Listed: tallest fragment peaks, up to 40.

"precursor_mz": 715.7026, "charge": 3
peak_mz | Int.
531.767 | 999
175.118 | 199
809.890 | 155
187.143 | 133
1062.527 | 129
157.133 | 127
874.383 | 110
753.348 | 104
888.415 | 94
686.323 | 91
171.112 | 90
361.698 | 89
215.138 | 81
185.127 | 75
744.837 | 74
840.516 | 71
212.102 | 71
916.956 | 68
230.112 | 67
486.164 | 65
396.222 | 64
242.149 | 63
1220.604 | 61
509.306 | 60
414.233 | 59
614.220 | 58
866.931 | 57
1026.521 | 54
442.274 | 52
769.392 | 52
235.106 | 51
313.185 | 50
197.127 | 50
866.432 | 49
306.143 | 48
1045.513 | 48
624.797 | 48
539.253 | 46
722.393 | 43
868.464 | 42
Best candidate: ALQTLIQEADPGADYRIDR - 0.99
PTMs: none
Formula: C92H149N27O32
Share of listed intensity explained: 75%
Bonds covered: 9 of 18
Protein match: Golgi apparatus protein 1 (GLG1, A0A671U4U0)
Organism: Sparus aurata
Order taken from the database: A1-L2, Q7-E8, A9-D10, P11-D14, Y15-D18
Peak annotations:
a2 157.133
y1 175.118
b2 185.127
internal TL-CO 187.143
internal TL-H2O 197.127
internal QT-H2O 212.102
internal TL 215.138
internal QT 230.112
internal LQ 242.149
b3 313.185
y5++ 361.698
b4-H2O 396.222
b4 414.233
b5-H2O 509.306
y9++ 531.767
y11++ 624.797
y5 722.393
y13-NH3++ 744.837
y13++ 753.348
y14++ 809.890
y15++ 866.432
y15++ isotope 866.931
y16++ 916.956
y9 1062.527
b12-NH3 1220.604

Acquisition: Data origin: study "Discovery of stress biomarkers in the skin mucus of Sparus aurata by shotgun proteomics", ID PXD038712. Organism(s): Sparus aurata. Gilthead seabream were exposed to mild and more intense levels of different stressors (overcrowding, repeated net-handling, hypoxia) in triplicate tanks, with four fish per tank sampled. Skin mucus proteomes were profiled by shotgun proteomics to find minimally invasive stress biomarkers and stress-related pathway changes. The sample: material: skin mucus; treatment: repeated net-handling. The proteins had been digested by trypsin. Recorded on Q Exactive.